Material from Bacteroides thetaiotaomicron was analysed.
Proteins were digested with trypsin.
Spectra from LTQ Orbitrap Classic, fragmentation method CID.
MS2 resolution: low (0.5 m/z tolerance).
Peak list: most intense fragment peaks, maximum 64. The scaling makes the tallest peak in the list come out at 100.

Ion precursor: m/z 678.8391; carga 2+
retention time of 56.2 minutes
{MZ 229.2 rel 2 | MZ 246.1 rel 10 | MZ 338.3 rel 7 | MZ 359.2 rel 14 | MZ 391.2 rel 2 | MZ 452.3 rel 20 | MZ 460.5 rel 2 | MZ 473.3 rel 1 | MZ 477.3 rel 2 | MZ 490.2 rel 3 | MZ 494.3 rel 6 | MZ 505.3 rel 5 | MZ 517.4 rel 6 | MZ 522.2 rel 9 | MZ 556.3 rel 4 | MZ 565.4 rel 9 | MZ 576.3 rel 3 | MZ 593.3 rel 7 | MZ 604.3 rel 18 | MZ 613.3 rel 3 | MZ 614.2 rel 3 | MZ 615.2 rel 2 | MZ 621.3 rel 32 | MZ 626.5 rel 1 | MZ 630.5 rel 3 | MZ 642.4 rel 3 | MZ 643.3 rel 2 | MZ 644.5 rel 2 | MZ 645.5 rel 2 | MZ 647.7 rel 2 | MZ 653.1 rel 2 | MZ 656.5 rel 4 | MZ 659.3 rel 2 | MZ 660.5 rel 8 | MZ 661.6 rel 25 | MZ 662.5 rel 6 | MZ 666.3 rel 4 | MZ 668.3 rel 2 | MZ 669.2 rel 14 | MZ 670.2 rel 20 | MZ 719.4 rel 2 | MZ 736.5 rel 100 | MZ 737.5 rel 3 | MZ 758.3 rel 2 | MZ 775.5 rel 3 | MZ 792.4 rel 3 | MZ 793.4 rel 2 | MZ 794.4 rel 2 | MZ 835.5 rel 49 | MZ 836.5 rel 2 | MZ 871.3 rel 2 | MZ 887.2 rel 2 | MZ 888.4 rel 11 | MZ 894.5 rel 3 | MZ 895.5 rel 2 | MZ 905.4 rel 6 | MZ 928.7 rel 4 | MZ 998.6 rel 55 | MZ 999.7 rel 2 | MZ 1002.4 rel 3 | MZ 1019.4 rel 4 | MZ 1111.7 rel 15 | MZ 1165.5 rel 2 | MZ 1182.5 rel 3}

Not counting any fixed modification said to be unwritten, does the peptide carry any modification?
No.

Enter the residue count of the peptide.
11 residues long.

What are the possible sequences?
- MNIYVGNLNYR | 0.99

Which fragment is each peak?
229.2 b2-NH3 | 246.1 b2 | 338.3 y2 | 359.2 b3 | 452.3 y3 | 494.3 a4 | 505.3 b4-NH3 | 522.2 b4 | 556.3 y9²⁺ | 565.4 y4 | 604.3 b5-NH3 | 621.3 b5 | 660.5 b6-H2O | 670.2 precursor-H2O²⁺ | 719.4 y6-NH3 | 736.5 y6 | 737.5 y6 M+1 | 775.5 b7-NH3 | 792.4 b7 | 835.5 y7 | 836.5 y7 M+1 | 888.4 b8-NH3 | 905.4 b8 | 998.6 y8 | 999.7 y8 M+1 | 1002.4 b9-NH3 | 1019.4 b9 | 1111.7 y9 | 1182.5 b10